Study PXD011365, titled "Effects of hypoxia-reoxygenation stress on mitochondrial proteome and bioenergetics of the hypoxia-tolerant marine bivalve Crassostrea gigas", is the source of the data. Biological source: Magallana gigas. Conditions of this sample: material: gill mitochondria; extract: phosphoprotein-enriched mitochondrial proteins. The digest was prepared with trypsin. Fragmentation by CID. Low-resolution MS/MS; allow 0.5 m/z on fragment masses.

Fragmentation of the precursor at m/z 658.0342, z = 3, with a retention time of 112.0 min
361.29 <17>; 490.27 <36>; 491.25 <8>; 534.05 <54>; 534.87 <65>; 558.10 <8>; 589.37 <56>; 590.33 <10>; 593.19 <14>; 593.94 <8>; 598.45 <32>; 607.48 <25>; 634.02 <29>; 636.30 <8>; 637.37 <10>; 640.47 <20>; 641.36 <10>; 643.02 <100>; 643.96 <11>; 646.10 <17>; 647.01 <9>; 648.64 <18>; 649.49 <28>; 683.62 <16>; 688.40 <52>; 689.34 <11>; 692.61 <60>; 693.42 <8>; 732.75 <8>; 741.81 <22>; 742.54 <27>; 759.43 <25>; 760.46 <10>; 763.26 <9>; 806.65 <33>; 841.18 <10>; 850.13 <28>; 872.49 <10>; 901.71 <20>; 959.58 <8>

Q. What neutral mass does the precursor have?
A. M = (m/z − 1.00728) × 3 = 1971.081 Da.

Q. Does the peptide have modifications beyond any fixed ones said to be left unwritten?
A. No modifications to list.

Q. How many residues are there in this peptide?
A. 18 residues in total.

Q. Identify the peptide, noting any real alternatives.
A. AVSYLQHITSLAVVESVR [99%]

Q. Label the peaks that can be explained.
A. 361.29 y3 | 490.27 y4 | 491.25 y4 isotope | 589.37 y5 | 590.33 y5 isotope | 598.45 b11-H2O++ | 607.48 b11++ | 634.02 b12-H2O++ | 643.02 b12++ | 683.62 b13-H2O++ | 688.40 y6 | 689.34 y6 isotope | 692.61 b13++ | 741.81 b14++ | 759.43 y7 | 760.46 y7 isotope | 806.65 b15++ | 841.18 b16-H2O++ | 850.13 b16++ | 872.49 y8 | 901.71 y16++ | 959.58 y9

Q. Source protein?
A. BPL/LPL catalytic domain-containing protein (A0A8W8IR56), residues 669 to 686 (not unique: other genes encoding it, 2).

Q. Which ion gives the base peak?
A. The ion at m/z 643.02 is b12++, corresponding to the first 12 residues (AVSYLQHITSLA), charge 2+.

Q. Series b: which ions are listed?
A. b11, b12, b13, b14, b15 and b16.